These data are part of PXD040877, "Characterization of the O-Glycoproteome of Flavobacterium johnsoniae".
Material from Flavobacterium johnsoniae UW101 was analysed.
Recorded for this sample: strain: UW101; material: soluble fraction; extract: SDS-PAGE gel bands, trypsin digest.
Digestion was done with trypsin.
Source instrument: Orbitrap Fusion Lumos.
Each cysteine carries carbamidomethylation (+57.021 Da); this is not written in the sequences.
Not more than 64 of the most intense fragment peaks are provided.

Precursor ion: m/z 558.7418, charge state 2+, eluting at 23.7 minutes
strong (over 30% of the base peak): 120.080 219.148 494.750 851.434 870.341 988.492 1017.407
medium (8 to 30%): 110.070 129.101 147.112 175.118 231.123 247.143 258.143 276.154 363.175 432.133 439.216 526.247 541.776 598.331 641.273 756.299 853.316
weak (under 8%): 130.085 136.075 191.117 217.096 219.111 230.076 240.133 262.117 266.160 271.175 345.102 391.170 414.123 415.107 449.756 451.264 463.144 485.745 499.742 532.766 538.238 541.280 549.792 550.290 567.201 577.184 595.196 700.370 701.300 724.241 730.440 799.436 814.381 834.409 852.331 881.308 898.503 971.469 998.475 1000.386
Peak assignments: 147.11 -> y1 +K, 276.15 -> y2 +E, 439.22 -> y3 +Y, 526.25 -> y4 +S, 641.27 -> y5 +D, 756.30 -> y6 +D, 870.34 -> y7 +N, 1017.41 -> y8 +F, 247.14 -> b2 +VF, 129.10 -> y1-18, 130.09 -> y1-17, 258.14 -> y2-18, 852.33 -> y7-18, 853.32 -> y7-17, 1000.39 -> y8-17, 219.15 -> a2, 230.08 -> internal ND, 262.12 -> internal FN, 345.10 -> internal NDD, 432.13 -> internal NDDS, 120.08 -> F immonium, 136.08 -> Y immonium
Sequence: VFNDDSYEK 0.99
Chemical formula: C49H69N11O19
Calculated monoisotopic mass: 1115.4771 Da
Bond coverage: 8 of 8
Protein match: beta-N-acetylhexosaminidase (Fjoh_2118, A5FI29)
Cleavage: one end was not made by the enzyme
Residues whose order the peaks leave open: none